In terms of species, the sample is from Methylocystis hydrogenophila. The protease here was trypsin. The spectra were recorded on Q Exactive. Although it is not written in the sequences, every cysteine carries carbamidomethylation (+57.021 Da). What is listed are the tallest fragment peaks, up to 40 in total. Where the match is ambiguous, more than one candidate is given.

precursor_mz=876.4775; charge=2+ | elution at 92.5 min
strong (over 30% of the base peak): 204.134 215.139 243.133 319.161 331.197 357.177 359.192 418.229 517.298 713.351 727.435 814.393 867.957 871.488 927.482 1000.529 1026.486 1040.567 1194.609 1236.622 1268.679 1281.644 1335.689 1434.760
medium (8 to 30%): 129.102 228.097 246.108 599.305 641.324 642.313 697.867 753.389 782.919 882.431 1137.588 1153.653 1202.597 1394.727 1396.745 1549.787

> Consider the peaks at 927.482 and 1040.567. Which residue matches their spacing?
The two peaks differ by 113.085; this matches leucine or isoleucine (L/I), residue mass 113.084.

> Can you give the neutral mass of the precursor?
It is 1750.940 Da, since (m/z − 1.00728) × 2 gives that value.

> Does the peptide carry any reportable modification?
Nope.

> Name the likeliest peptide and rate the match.
EILQDLILTAHMQAR [0.99]

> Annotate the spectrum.
215.139	a(2)
243.133	b(2)
357.177	internal-LQD
599.305	b(5)
642.313	y(5)
713.351	y(6)
814.393	y(7)
867.957	prec-17^2+
927.482	y(8)
1040.567	y(9)
1153.653	y(10)
1268.679	y(11)
1396.745	y(12)

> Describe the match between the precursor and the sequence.
The calculated m/z comes out at 876.4773, for an error of +0.3 ppm.